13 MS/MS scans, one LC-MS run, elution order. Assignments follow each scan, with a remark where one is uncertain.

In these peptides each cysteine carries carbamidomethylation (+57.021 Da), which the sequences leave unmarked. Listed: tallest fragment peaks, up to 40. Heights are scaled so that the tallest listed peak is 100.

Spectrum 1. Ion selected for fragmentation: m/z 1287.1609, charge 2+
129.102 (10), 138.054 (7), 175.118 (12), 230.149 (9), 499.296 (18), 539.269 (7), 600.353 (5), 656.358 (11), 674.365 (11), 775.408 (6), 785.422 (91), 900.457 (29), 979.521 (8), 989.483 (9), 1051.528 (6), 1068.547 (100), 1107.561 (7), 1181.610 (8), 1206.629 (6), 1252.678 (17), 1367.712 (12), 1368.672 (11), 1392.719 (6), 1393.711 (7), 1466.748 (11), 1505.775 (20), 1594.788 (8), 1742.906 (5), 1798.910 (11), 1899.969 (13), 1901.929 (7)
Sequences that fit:
#1 TKTETITGFQVDAIPAN[Deamidated]GQTPVQR (confidence 0.99)
Mods: deamidation on N17; Elemental formula: C111H181N31O39; Precursor error: -2.3 ppm; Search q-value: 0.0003; Taxon: Rattus norvegicus
Fragment assignments:
175.118: y1+ +R
499.296: y4+ +PVQ
600.353: y5+ +T
785.422: y7+ +GQ
900.457: y8+ +N[Deamidated]
1068.547: y10+ +PA
1181.610: y11+ +I
1252.678: y12+ +A
1367.712: y13+ +D
1466.748: y14+ +V
1594.788: y15+ +Q
1798.910: y17+ +GF
1899.969: y18+ +T
230.149: b2+ +TK
674.365: b6+
775.408: b7+ +T
979.521: b9+ +GF
1107.561: b10+ +Q
1206.629: b11+ +V
1392.719: b13+ +DA
1505.775: b14+ +I
1051.528: y10-NH3+
656.358: b6-H2O+
1393.711: b13+ isotope

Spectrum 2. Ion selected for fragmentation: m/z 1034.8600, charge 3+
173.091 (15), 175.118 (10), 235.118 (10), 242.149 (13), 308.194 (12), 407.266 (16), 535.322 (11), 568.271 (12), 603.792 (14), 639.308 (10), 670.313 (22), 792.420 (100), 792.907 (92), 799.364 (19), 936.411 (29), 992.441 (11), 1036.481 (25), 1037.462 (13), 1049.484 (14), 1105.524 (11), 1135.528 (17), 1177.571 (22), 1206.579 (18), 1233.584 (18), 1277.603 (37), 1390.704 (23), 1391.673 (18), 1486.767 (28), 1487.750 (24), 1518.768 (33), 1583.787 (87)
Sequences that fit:
#1 TALPHGTDNEVAALQPPLVQLHEGSSYTR at M+1 (confidence 0.98)
Mods: none; Elemental formula: C135H213N39O45; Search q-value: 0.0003; Taxon: Rattus norvegicus
Fragment assignments:
175.118: y1+ +R
670.313: y6+
799.364: y7+ +E
936.411: y8+ +H
1049.484: y9+ +L
1177.571: y10+ +Q
1486.767: y13+ +PLV
1583.787: y14+ +P
792.420: y14++
173.091: b2+ +TA
1036.481: b10+
1135.528: b11+ +V
568.271: b11++
1206.579: b12+ +A
603.792: b12++
1277.603: b13+ +A
639.308: b13++
1390.704: b14+ +L
1518.768: b15+ +Q
235.118: int(PH)
242.149: int(LQ)
308.194: int(PPL)
407.266: int(PPLV)
535.322: int(PPLVQ)

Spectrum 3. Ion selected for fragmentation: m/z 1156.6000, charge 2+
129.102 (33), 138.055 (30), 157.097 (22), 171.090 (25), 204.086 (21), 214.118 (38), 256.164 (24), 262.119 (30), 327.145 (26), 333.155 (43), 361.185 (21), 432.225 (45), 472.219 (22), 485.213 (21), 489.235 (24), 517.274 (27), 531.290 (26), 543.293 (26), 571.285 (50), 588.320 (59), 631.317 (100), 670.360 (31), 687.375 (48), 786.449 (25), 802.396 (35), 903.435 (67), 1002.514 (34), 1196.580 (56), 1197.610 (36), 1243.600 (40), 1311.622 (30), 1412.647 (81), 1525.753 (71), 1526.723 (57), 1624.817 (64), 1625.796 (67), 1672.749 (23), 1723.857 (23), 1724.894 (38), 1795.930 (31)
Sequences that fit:
#1 GVVNFAVVITDGHVTGNPCGGIK at M+1 (confidence 0.99)
Mods: only the fixed ones; Elemental formula: C101H163N29O31S; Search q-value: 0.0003; Taxon: Rattus norvegicus
Fragment assignments:
631.317: y6+
802.396: y8+ +GN
903.435: y9+ +T
1002.514: y10+ +V
1196.580: y12+ +GH
1311.622: y13+ +D
1412.647: y14+ +T
1525.753: y15+ +I
1624.817: y16+ +V
1723.857: y17+ +V
157.097: b2+ +GV
256.164: b3+ +V
517.274: b5+ +NF
588.320: b6+ +A
687.375: b7+ +V
786.449: b8+ +V
571.285: b6-NH3+
670.360: b7-NH3+
129.102: a2+
214.118: int(VN)
262.119: int(NF)
333.155: int(NFA)
361.185: int(VNF)
432.225: int(VNFA)
485.213: int(PCGGI)

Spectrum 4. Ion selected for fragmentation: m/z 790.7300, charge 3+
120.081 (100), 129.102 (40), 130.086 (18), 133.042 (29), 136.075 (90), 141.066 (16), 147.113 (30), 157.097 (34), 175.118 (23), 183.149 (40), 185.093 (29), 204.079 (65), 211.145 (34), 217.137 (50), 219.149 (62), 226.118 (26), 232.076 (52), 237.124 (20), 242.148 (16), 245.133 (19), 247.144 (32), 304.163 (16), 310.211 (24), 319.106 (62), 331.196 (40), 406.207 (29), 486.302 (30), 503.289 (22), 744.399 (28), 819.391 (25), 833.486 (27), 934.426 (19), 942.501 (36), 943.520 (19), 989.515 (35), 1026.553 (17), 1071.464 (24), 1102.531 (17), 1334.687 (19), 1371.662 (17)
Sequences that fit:
#1 CASPLVLLEFHCPTPQICVK at M+1 (confidence 0.90)
Mods: only the fixed ones; Elemental formula: C105H169N27O29S3; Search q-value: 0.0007; Taxon: Rattus norvegicus
Fragment assignments:
147.113: y1+ +K
406.207: y3+ +CV
744.399: y6+ +PQI
942.501: y8+ +PT
1102.531: y9+ +C
232.076: b2+ +CA
319.106: b3+ +S
129.102: y1-H2O+
130.086: y1-NH3+
133.042: a1+
204.079: a2+
310.211: int(PLV)
120.081: immonium F

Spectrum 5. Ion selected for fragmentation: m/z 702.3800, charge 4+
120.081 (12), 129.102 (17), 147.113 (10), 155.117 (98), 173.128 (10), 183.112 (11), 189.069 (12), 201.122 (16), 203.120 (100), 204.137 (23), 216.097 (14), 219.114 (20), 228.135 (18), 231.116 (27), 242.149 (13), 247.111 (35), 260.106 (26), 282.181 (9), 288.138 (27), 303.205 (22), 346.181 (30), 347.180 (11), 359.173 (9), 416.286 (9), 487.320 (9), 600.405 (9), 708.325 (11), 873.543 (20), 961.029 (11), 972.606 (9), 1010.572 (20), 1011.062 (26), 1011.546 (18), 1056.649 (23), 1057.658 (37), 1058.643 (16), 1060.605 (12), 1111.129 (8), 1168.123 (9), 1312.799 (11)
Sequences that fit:
#1 VMGALN[Deamidated]TVVENLHDPDKVSSVLALVGK (confidence 0.70)
#2 VMGALNTVVENLHDPDKVSSVLALVGK at M+1 (confidence 0.15)
#3 VMGALNTVVEN[Deamidated]LHDPDKVSSVLALVGK (confidence 0.10)
Taxon: Rattus norvegicus
Fragment assignments (best match):
147.113: y1+ +K
204.137: y2+ +G
303.205: y3+ +V
416.286: y4+ +L
487.320: y5+ +A
600.405: y6+ +L
873.543: y9+ +SSV
972.606: y10+ +V
1312.799: y13+ +PDK
961.029: y18++
1010.572: y19++ +V
1168.123: y22++ +N[Deamidated]TV
231.116: b2+ +VM
288.138: b3+ +G
359.173: b4+ +A
129.102: y1-H2O+
203.120: a2+
242.149: int(GAL)
260.106: int(MGA)

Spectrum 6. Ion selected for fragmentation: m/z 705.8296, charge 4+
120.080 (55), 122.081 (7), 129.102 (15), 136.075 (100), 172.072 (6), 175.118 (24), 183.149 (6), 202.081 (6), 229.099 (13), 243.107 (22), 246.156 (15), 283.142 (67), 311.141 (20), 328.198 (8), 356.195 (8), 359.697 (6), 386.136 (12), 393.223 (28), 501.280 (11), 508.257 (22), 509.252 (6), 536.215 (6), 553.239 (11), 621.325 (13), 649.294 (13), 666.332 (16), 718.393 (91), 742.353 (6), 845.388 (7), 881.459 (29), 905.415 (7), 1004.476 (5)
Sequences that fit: unidentified

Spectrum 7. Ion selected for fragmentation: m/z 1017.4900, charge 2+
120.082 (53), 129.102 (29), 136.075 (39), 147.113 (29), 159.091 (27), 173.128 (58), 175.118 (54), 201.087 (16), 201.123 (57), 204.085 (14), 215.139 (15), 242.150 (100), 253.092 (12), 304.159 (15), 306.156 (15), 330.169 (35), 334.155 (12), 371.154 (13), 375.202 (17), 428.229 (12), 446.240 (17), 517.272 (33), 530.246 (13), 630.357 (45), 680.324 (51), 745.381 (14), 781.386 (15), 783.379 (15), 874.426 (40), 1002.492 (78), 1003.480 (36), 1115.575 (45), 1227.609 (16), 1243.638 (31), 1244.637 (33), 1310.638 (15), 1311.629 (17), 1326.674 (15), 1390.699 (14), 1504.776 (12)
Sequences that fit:
#1 SLEAELM[Oxidation]QLQEDLAAAER at M+1 (confidence 0.98)
Mods: oxidation on M7; Elemental formula: C84H141N23O33S; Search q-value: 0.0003; Taxon: Rattus norvegicus
Fragment assignments:
175.118: y1+ +R
304.159: y2+ +E
375.202: y3+ +A
446.240: y4+ +A
517.272: y5+ +A
630.357: y6+ +L
745.381: y7+ +D
874.426: y8+ +E
1002.492: y9+ +Q
1115.575: y10+ +L
1243.638: y11+ +Q
201.123: b2+ +SL
330.169: b3+ +E
530.246: b5+ +AE
428.229: y4-H2O+
1326.674: y12-CH4SO+
173.128: a2+
201.087: int(EA)
242.150: int(QL)
1244.637: y11+ isotope

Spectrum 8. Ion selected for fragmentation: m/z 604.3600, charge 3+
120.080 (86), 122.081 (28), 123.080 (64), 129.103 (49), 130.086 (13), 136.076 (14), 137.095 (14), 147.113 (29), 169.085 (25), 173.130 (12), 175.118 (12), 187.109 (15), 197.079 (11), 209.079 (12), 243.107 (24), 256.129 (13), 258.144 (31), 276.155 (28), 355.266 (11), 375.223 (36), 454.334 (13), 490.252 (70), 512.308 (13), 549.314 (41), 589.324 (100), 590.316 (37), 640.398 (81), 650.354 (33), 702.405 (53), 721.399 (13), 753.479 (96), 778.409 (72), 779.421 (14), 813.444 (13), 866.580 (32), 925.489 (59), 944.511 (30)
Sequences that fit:
#1 KLLVDAILNQLVDVEK at M+1 (confidence 0.99)
Mods: none; Elemental formula: C82H144N20O25; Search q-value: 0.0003; Taxon: Rattus norvegicus
Fragment assignments:
147.113: y1+ +K
276.155: y2+ +E
375.223: y3+ +V
490.252: y4+ +D
589.324: y5+ +V
702.405: y6+ +L
944.511: y8+ +NQ
355.266: b3+ +KLL
454.334: b4+ +V
640.398: b6+ +DA
753.479: b7+ +I
866.580: b8+ +L
129.103: y1-H2O+
130.086: y1-NH3+
258.144: y2-H2O+
813.444: y7-NH3+
243.107: int(NQ)

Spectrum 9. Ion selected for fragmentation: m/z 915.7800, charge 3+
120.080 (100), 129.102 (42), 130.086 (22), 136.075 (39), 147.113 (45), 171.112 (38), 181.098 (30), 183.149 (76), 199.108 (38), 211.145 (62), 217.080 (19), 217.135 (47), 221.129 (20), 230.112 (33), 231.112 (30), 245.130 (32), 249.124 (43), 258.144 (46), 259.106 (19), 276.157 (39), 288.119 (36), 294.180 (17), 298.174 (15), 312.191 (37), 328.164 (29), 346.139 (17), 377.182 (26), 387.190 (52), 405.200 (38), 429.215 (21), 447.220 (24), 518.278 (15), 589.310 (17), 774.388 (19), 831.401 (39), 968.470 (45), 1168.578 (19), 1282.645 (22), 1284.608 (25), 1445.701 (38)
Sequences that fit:
#1 LPTFTQFSFMVYNSLHNQAIEEK at M+1 (confidence 0.90)
#2 LPTFTQ[Deamidated]FSFMVYNSLHNQAIEEK (confidence 0.05)
Mods: none; Elemental formula: C126H186N30O37S; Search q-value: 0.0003; Taxon: Rattus norvegicus
Fragment assignments (best match):
147.113: y1+ +K
276.157: y2+ +E
405.200: y3+ +E
518.278: y4+ +I
589.310: y5+ +A
968.470: y8+ +HNQ
1168.578: y10+ +SL
1282.645: y11+ +N
1445.701: y12+ +Y
211.145: b2+ +LP
312.191: b3+ +T
129.102: y1-H2O+
130.086: y1-NH3+
258.144: y2-H2O+
387.190: y3-H2O+
294.180: b3-H2O+
183.149: a2+
171.112: int(PT-CO)
181.098: int(PT-H2O)
199.108: int(PT)
221.129: int(TF-CO)
230.112: int(TQ)
231.112: int(TF-H2O)
249.124: int(TF)
377.182: int(FTQ)
120.080: immonium F
136.075: immonium Y

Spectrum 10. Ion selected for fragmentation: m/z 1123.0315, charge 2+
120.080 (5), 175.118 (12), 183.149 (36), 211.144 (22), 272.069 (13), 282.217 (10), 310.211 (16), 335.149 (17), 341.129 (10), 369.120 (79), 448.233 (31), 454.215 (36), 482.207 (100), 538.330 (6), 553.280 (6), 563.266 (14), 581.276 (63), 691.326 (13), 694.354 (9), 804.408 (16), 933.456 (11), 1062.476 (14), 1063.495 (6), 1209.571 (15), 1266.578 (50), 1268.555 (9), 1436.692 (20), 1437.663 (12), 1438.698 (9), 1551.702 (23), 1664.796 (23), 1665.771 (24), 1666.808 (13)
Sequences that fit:
#1 CQ[Ammonia-loss]PLVLDGLGFEELQDLCR (confidence 0.75)
#2 something else (confidence 0.25)
Fragment assignments:
175.118: y1+ +R
335.149: y2+ +C
448.233: y3+ +L
563.266: y4+ +D
691.326: y5+ +Q
804.408: y6+ +L
933.456: y7+ +E
1062.476: y8+ +E
1209.571: y9+ +F
1266.578: y10+ +G
1436.692: y12+ +GL
1551.702: y13+ +D
1664.796: y14+ +L
272.069: b2+ +CQ[Ammonia-loss]
369.120: b3+ +P
482.207: b4+ +L
581.276: b5+ +V
694.354: b6+ +L
1665.771: b15-NH3+
341.129: a3+
454.215: a4+
553.280: a5+
183.149: int(PL-CO)
211.144: int(PL)
310.211: int(PLV)
120.080: immonium F

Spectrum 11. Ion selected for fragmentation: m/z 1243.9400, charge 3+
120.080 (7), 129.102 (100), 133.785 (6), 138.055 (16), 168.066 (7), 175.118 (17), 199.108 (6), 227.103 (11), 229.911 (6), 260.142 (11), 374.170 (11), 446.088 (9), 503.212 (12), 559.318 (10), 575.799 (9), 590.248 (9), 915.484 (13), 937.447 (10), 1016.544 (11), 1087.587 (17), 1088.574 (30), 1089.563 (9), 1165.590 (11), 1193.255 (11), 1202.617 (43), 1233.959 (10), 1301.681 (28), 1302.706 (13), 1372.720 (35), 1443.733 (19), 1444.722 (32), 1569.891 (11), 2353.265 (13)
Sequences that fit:
#1 MKPEFESAAEVLHGDAESSGVLAAVDATINEALAER at M+2 (confidence 0.90)
Mods: none; Elemental formula: C159H255N43O58S; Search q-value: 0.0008; Taxon: Rattus norvegicus
Fragment assignments:
175.118: y1+ +R
559.318: y5+
915.484: y8+ +INE
1016.544: y9+ +T
1087.587: y10+ +A
1202.617: y11+ +D
1301.681: y12+ +V
1372.720: y13+ +A
1443.733: y14+ +A
260.142: b2+ +MK
374.170: int(PEF)
503.212: int(PEFE)
590.248: int(PEFES)
120.080: immonium F

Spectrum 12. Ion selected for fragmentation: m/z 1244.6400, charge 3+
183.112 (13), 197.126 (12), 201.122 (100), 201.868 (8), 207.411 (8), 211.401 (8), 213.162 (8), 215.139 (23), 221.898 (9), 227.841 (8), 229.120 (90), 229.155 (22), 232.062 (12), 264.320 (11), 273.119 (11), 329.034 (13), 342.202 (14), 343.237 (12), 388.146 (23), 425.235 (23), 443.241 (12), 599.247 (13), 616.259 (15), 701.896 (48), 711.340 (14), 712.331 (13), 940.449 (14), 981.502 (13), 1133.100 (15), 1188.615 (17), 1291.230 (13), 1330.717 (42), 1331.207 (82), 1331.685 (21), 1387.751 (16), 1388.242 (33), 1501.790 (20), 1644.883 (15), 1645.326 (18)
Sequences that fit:
#1 EVLTGNDEVIGQ[Deamidated]VLSTLESEDVPYTAALTAVRPSR at M+1 (confidence 0.50)
#2 EVLTGNDEVIGQVLSTLESEDVPYTAALTAVRPSR at M+2 (confidence 0.10)
#3 something else (confidence 0.40)
Fragment assignments (best match):
701.896: y13++
981.502: y18++
1188.615: y22++
1331.207: y25++ +GQ[Deamidated]V
1387.751: y26++ +I
1501.790: y28++ +EV
229.120: b2+ +EV
342.202: b3+ +L
425.235: b4-H2O+
711.340: b7-H2O+
201.122: a2+
213.162: int(VL)
215.139: int(LT)
273.119: int(TGN)
388.146: int(TGND)
1388.242: y26++ isotope

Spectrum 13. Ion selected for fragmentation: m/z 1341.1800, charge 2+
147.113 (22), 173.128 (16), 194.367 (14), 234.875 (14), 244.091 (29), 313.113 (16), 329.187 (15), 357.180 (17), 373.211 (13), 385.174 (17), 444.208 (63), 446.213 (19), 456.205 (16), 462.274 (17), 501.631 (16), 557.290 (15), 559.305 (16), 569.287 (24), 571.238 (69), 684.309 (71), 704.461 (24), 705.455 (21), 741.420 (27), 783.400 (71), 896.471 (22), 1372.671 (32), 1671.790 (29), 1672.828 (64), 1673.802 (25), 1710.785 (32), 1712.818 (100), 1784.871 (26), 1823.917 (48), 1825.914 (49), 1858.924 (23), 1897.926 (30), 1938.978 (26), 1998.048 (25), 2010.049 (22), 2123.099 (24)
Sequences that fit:
#1 DPATEGIVLIGEIGGHAEENAAEFLK at M+1 (confidence 0.90)
Mods: none; Elemental formula: C118H186N30O41; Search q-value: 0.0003; Taxon: Rattus norvegicus
Fragment assignments:
147.113: y1+ +K
1372.671: y13+
1671.790: y16+ +GEI
1784.871: y17+ +I
385.174: b4+
571.238: b6+ +EG
684.309: b7+ +I
783.400: b8+ +V
896.471: b9+ +L
357.180: a4+
456.205: int(PATEG)

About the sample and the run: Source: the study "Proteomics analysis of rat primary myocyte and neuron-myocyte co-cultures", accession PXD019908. Sample from Rattus norvegicus. The study asks how sympathetic neurons affect cardiomyocyte network dynamics and conduction, using neonatal rat cardiomyocyte monocultures and sympathetic stellate neuron–cardiomyocyte co-cultures. Label-free proteomics compared co-cultures with myocyte monocultures. Only the co-culture runs are in this set. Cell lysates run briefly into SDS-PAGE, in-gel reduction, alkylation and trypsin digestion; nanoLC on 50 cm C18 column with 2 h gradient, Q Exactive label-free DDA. The protein sample was treated with trypsin for digestion. Measurements were performed with Q Exactive as the instrument.